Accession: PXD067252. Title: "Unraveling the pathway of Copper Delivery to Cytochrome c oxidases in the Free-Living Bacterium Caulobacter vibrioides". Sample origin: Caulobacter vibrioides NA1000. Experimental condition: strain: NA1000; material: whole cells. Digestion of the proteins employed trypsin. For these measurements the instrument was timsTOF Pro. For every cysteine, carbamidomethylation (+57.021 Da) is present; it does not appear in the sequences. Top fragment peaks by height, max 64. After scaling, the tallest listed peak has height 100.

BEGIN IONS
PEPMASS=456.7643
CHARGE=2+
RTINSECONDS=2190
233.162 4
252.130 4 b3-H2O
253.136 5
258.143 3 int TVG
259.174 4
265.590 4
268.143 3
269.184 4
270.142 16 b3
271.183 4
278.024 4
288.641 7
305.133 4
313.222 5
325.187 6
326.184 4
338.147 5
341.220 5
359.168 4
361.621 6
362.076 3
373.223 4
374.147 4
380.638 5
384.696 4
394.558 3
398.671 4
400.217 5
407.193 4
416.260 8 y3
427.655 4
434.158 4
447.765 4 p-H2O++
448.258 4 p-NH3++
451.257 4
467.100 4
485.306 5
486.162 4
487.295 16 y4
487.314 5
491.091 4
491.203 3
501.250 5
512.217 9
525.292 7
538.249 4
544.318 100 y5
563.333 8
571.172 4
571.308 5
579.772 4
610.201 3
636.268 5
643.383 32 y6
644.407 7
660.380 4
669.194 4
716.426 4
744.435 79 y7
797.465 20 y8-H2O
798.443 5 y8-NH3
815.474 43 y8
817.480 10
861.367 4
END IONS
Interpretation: PATVGAIQR (0.99)
PTMs: none | Elemental formula: C39H69N13O12 | Monoisotopic mass: 911.5189 Da | Explained intensity: 59% | Cleavages seen: 6 of 8 | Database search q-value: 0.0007 | Protein match: HerA helicase-related ATPase (CCNA_00088, A0A0H3C2P9) | Protein positions: 180-188 | Species: Caulobacter vibrioides | Neutral mass: 911.514 Da | Specificity: one end was not made by the enzyme | Residues whose order the peaks leave open: I7-R9